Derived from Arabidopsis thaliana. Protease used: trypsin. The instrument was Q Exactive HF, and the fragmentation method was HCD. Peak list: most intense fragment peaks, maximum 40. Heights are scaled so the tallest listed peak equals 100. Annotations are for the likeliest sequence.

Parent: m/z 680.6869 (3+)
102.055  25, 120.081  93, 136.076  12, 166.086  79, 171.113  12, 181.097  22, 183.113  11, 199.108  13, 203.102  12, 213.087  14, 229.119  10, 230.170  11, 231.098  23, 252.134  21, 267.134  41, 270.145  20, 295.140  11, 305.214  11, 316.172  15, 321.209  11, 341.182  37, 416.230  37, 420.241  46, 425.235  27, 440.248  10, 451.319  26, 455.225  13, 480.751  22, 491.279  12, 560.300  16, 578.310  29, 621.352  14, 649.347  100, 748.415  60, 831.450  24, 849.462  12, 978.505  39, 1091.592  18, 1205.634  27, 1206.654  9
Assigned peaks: b4 649.347; imm. F 120.081; y1 166.086; b5 748.415; b1 420.241; y2 267.134; b7 978.505; internal PTAA 341.182; b3 578.310; b9 1205.634; imm. E 102.055; b6-H2O 831.450; internal TE 231.098; internal PT-H2O 181.097; internal PTA-H2O 252.134; internal PTA 270.145; b8 1091.592; b3-H2O 560.300; internal TE-H2O 213.087; a4 621.352; internal PT 199.108; internal TE-CO 203.102; b6 849.462; internal AV 171.113; b2 491.279; whole tag 305.214; internal VE 229.119; internal PTAAV 440.248
Interpretation: [TMTpro]-N[Deamidated]ASAVTELNPTAAVETF
Confidence: confident
Modified residues: a TMTpro tag on the N-terminus and deamidation on N1 | Precursor error: +0.3 ppm | Share of listed intensity explained: 80% | Cleavages seen: 11 of 16 | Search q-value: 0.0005 | Protein: 1-aminocyclopropane-1-carboxylate oxidase 2 (ACO2, Q41931)